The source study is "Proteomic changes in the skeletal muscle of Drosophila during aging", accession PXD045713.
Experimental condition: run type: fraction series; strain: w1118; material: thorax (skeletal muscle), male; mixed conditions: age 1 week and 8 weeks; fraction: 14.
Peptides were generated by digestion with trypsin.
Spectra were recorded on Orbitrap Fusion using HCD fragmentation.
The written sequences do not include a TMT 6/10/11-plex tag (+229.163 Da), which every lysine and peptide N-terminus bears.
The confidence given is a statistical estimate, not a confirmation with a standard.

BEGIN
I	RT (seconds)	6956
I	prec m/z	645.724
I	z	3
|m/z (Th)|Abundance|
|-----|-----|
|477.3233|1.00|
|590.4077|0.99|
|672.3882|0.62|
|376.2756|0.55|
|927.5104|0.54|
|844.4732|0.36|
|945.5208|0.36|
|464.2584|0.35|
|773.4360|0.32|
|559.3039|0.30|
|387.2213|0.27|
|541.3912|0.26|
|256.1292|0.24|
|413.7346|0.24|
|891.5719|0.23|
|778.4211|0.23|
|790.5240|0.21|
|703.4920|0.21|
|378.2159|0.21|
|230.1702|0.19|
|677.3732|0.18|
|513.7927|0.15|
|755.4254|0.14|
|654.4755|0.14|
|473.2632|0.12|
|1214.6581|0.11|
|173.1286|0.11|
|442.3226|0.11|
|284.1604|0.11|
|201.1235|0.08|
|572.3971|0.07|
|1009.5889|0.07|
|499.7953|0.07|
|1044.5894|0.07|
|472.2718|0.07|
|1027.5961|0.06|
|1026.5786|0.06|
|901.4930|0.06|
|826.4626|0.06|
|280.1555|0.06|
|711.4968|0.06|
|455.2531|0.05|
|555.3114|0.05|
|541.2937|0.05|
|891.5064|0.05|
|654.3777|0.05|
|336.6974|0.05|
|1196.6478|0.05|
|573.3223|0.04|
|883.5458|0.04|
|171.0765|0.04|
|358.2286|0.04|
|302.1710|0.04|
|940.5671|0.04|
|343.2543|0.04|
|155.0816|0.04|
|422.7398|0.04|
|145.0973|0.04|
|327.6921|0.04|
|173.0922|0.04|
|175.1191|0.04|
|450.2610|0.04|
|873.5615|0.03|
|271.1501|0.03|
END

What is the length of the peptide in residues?
Residues: 14.

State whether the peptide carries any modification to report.
No, none to report.

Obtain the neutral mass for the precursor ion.
That works out to 1934.150 Da: (m/z − 1.00728) × 3.

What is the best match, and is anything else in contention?
- QNSITATVTSILTK - very strong

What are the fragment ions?
145.0973 internal TA-CO, 155.0816 internal TA-H2O, 173.0922 internal TA, 173.1286 internal SI-CO, 201.1235 internal SI, 230.1702 whole tag, 284.1604 internal SIT-H2O, 302.1710 internal SIT, 358.2286 b1, 376.2756 y1, 387.2213 internal ITAT, 472.2718 b2, 477.3233 y2, 541.2937 b3-H2O, 559.3039 b3, 572.3971 y3-H2O, 590.4077 y3, 654.3777 b4-H2O, 672.3882 b4, 703.4920 y4, 755.4254 b5-H2O, 773.4360 b5, 790.5240 y5, 826.4626 b6-H2O, 844.4732 b6, 873.5615 y6-H2O, 891.5719 y6, 927.5104 b7-H2O, 945.5208 b7, 1026.5786 b8-H2O, 1044.5894 b8, 1214.6581 b10-H2O